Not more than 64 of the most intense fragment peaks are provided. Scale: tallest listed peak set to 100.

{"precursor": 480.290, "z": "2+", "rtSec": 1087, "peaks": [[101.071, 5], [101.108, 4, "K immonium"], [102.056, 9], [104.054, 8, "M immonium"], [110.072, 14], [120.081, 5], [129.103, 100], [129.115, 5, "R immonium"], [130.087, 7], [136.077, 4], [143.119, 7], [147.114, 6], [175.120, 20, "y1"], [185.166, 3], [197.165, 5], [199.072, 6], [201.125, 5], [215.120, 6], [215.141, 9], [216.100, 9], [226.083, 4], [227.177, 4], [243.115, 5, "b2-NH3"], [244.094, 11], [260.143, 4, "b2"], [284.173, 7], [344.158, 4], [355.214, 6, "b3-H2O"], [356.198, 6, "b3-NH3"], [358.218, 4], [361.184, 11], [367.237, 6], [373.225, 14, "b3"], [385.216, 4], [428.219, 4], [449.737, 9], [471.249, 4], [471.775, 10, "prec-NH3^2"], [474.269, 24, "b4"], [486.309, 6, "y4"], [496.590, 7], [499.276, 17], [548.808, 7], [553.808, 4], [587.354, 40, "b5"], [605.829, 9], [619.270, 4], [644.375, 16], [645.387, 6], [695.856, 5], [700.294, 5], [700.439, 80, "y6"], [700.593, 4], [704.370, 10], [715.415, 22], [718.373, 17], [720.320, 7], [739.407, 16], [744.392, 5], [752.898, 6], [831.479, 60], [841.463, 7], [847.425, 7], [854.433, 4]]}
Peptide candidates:
- MKITLTPR - more likely than not
- KMITLTPR - less likely
Two adjacent residues could be the other way round.
Precursor neutral mass: 958.565 Da

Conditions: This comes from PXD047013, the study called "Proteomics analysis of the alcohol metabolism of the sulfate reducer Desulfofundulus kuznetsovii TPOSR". The sample analysed here came from Desulfofundulus sp. TPOSR. The sample: strain: TPOSR (DSM 110707); genome: GCF_011393055.1; material: cells; treatment: lactate (20 mM) as electron donor; time: mid-exponential phase. Digestion was done with trypsin. The spectra come from Orbitrap Exploris 480, and fragmentation was by HCD.